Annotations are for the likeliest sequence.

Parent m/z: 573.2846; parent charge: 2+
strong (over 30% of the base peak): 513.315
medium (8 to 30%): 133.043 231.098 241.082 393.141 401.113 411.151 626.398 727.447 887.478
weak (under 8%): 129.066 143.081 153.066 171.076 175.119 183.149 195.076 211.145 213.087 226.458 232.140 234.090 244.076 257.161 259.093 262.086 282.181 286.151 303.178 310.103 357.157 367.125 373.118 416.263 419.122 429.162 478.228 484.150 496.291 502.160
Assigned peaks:
* 175.119 = y_1
* 232.140 = y_2
* 303.178 = y_3
* 416.263 = y_4
* 513.315 = y_5
* 257.161 = y_5^2
* 626.398 = y_6
* 727.447 = y_7
* 887.478 = y_8
* 259.093 = b_2
* 419.122 = b_3
* 286.151 = y_3-NH3
* 496.291 = y_5-NH3
* 241.082 = b_2-H2O
* 401.113 = b_3-H2O
* 502.160 = b_4-H2O
* 231.098 = a_2
* 129.066 = internal-AG
* 183.149 = internal-LP-CO
* 211.145 = internal-LP
* 234.090 = internal-C[+57.0215]T-CO
* 244.076 = internal-C[+57.0215]T-H2O
* 262.086 = internal-C[+57.0215]T
* 282.181 = internal-PIA
* 133.043 = Imm-C(cam)
Ranked matches:
1. EEC[+57.0215]TLPIAGR [very high, 99%]
Monoisotopic mass: 1144.5547 Da | Mass error: -0.0 ppm | Species: Homo sapiens | Termini: one end was not made by the enzyme

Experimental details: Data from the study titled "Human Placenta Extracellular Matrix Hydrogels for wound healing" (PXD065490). Sample organism: Homo sapiens. Sample details: material: decellularized placental extracellular matrix. The protease here was trypsin. MS used: Orbitrap Exploris 480.